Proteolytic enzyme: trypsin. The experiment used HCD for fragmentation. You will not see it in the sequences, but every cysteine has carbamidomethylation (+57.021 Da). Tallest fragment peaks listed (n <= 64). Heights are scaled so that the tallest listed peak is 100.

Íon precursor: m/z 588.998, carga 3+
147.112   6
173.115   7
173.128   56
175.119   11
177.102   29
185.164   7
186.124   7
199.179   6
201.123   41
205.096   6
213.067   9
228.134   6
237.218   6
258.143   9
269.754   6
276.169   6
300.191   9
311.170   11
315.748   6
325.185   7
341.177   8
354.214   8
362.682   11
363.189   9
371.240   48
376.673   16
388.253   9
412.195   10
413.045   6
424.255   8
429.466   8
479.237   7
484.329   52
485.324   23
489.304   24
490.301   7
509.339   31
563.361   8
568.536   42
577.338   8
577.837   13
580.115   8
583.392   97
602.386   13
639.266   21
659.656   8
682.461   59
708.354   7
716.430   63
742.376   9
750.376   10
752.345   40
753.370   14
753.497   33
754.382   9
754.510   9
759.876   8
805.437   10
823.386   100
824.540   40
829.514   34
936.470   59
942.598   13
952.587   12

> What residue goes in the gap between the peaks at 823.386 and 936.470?
Difference 113.084, in line with leucine or isoleucine (L/I) (residue mass 113.084).

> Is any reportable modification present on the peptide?
Yes, the peptide carries carbamylation on the N-terminus.

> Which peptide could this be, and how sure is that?
1. (carb)-AVQHCLALLNLTLQK [high, 99%]

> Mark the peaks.
- y1, 147.11
- y3, 388.25
- y4, 489.30
- y5, 602.39
- y6, 716.43
- y7, 829.51
- y8, 942.60
- b4, 479.24
- b5, 639.27
- b6, 752.35
- b6++, 376.67
- b7, 823.39
- b7++, 412.20
- b8, 936.47
- y2-NH3, 258.14
- a2, 186.12

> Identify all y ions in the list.
y1, y3, y4, y5, y6, y7 and y8.

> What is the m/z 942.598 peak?
Peak at m/z 942.598, assigned y8: the last 8 residues (LLNLTLQK), charge 1+.